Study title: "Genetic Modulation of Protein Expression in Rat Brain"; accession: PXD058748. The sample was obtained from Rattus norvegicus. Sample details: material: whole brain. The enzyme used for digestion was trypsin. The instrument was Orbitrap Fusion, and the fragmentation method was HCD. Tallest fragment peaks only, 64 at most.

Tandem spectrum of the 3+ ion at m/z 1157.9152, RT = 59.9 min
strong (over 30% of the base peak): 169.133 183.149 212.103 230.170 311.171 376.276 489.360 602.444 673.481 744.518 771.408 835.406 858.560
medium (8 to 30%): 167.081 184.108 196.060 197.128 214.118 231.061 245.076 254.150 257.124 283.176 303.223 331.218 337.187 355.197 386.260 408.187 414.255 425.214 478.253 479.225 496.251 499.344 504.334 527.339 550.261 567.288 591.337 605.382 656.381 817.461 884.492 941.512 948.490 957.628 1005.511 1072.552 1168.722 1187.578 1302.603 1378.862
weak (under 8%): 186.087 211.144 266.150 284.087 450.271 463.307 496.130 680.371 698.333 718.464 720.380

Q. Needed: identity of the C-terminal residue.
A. Lysine, written K.

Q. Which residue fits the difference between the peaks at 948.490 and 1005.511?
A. Subtraction gives 57.021, which matches the residue mass of glycine (G) (57.021).

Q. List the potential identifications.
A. [TMT6plex]-TM[Oxidation]LEDLGMDDEGDDDPVPLPNVNAAILK[TMT6plex] [secure, 99%]

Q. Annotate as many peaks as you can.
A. 376.276 y1 | 771.408 b5-64 | 489.360 y2 | 230.170 whole tag | 602.444 y3 | 673.481 y4 | 311.171 PNV internal | 835.406 b5 | 858.560 y6 | 744.518 y5 | 941.512 b7-64 | 656.381 b4-64 | 1005.511 b7 | 331.218 b1 | 414.255 b2-64 | 884.492 b6-64 | 1168.722 y9 | 425.214 PNVN internal | 496.251 PNVNA internal | 527.339 b3-64 | 567.288 PNVNAA internal | 478.253 b2 | 303.223 a1 | 1187.578 b9-64 | 1302.603 b10-64 | 948.490 b6 | 1378.862 y11 | 591.337 b3 | 957.628 y7 | 257.124 NAA internal | 1072.552 b8-64 | 720.380 b4

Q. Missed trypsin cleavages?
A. Missed sites: 0.

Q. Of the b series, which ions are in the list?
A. b1, b2, b3, b4, b5, b6 and b7.

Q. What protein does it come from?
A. S-phase kinase-associated protein 1 (Skp1, Q6PEC4), residues 29 to 56 (other genes whose proteins hold it: 1).